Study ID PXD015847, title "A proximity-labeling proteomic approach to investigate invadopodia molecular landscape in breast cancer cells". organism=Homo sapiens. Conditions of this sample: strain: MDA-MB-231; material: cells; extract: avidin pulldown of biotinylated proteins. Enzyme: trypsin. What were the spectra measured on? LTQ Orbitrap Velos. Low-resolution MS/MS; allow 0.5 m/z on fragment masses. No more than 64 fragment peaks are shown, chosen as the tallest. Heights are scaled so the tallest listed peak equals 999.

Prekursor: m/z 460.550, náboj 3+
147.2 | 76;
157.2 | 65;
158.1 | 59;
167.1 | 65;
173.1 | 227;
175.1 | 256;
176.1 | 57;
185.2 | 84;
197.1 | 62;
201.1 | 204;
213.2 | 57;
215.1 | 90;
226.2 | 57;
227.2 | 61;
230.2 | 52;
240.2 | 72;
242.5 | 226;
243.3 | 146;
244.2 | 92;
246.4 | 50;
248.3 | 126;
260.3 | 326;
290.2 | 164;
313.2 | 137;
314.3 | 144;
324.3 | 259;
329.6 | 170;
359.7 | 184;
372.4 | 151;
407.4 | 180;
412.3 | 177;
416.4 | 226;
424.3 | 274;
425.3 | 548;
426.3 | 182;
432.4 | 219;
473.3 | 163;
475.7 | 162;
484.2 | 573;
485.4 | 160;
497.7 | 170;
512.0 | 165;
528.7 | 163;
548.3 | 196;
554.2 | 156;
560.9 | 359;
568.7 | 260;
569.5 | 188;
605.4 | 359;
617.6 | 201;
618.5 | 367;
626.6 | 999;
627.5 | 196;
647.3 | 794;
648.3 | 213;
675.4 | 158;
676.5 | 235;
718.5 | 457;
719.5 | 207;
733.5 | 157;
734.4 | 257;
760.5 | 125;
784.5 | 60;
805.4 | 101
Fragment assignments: 157.2 = y1-H2O | 175.1 = y1 | 226.2 = b2-H2O | 227.2 = b2-NH3 | 290.2 = y2 | 324.3 = y4(2+) | 473.3 = b4 | 484.2 = y3 | 485.4 = y3 M+1 | 512.0 = y7(2+) | 568.7 = y8(2+) | 626.6 = y9(2+) | 647.3 = y4 | 648.3 = y4 M+1 | 733.5 = b6 | 760.5 = y5
Proposed peptide: KDNDFIYH(+57.02)DR (85%)
Monoisotopic mass: 1378.6266 Da | Intensity explained: 34% | Bond coverage: 9 of 9 | Taxon: Homo sapiens | Precursor neutral mass: 1378.628 Da | Residues whose order the peaks leave open: none